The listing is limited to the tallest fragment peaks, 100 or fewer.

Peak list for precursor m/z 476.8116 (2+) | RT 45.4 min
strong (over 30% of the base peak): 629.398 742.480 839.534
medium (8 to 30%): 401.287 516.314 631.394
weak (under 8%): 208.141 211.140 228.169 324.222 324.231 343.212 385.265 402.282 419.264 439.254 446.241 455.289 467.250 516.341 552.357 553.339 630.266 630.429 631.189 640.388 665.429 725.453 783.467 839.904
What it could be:
1. LPLLDLIR (prob. 99%)
Chemical formula: C45H81N11O11
Monoisotopic mass: 951.6117 Da
Intensity explained: 86%
Bonds covered: 6 of 7
Source protein: Dihydroorotase (CCNA_02526, A0A0H3CAV9)
Location: 352-359
Protein's organism: Caulobacter vibrioides
Measured neutral mass: 951.609 Da
Ion assignments: 629.398: y5, 742.480: y6, 839.534: y7, 516.314: y4, 401.287: y3, 439.254: internal PLLD, 665.429: b6, 211.140: b2, 324.231: b3, 455.289: internal LLDL, 725.453: y6-NH3

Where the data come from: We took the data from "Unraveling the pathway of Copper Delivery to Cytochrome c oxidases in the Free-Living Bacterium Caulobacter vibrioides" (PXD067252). Sample: Caulobacter vibrioides NA1000. Experimental condition: strain: NA1000; material: whole cells. Proteins were digested with trypsin. The peptides were measured on timsTOF Pro.